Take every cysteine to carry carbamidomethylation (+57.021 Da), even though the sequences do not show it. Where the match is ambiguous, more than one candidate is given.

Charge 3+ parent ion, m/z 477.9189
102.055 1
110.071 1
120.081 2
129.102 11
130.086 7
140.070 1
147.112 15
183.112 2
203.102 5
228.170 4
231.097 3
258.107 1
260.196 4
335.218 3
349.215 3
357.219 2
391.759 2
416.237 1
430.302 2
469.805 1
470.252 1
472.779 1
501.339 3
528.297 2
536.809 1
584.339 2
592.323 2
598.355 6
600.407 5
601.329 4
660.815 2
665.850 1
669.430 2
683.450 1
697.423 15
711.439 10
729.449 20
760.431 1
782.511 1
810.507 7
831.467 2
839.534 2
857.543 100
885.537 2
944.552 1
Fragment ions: y1 (147.112), y1-H2O (129.102), y1-NH3 (130.086), a2 (203.102), y11++ (601.329), b2 (231.097), y11-H2O++ (592.323), y8 (831.467), y10-NH3++ (528.297), y9 (944.552), y9++ (472.779), y7 (760.431), y8++ (416.237), y12++ (665.850), immonium E (102.055), y10++ (536.809)
Candidate sequences:
- TEEQLAGIRESAK (99%)
Formula: C59H102N18O23; Matched intensity: 23%; Backbone bonds with an ion: 7 of 12; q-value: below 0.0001; Species: Bacteroides intestinalis

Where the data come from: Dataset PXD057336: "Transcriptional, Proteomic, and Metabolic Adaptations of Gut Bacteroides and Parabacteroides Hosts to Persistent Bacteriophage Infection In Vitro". The proteins had been digested by trypsin. Setup: Orbitrap Exploris 480, HCD.